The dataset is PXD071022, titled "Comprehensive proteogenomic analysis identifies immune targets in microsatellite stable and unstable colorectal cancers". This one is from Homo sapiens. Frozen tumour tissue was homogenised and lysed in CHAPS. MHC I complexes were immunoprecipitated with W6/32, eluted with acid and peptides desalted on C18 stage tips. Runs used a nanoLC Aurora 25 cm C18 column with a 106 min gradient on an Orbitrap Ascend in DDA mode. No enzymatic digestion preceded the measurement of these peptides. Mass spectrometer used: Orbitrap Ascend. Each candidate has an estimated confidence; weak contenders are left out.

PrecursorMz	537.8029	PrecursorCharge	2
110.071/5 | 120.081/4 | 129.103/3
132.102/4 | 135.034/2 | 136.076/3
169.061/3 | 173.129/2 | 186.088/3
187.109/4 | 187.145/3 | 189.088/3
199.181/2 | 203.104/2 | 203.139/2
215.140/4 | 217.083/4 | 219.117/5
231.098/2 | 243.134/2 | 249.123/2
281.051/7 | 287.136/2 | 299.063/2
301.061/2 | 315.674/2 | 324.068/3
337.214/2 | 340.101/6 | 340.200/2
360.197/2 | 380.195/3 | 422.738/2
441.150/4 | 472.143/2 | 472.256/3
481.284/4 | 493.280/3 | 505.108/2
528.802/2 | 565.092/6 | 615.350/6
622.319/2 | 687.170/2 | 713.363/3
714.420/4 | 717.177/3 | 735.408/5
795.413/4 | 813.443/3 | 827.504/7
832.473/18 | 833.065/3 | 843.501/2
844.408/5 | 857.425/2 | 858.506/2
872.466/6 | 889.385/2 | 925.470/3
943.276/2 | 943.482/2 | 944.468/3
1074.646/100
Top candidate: IEHEILHAL, 99%
Mods: none; Formula: C49H79N13O14; Intensity explained: 19%; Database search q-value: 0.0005; Protein match: Meprin A subunit alpha (MEP1A, Q16819); Position in protein: 153-161; Taxon: Homo sapiens; Observed mass: 1073.591 Da; Order not shown by the fragments: I1-E2, E4-I5
Fragment assignments: imm. H = 110.071 | y1 = 132.102 | y2 = 203.139 | a2 = 215.140 | b2 = 243.134 | y3 = 340.200 | b3 = 380.195 | b8 2+ = 472.256 | p-H2O 2+ = 528.802 | b5 = 622.319 | b6 = 735.408 | y7 = 832.473 | b7 = 872.466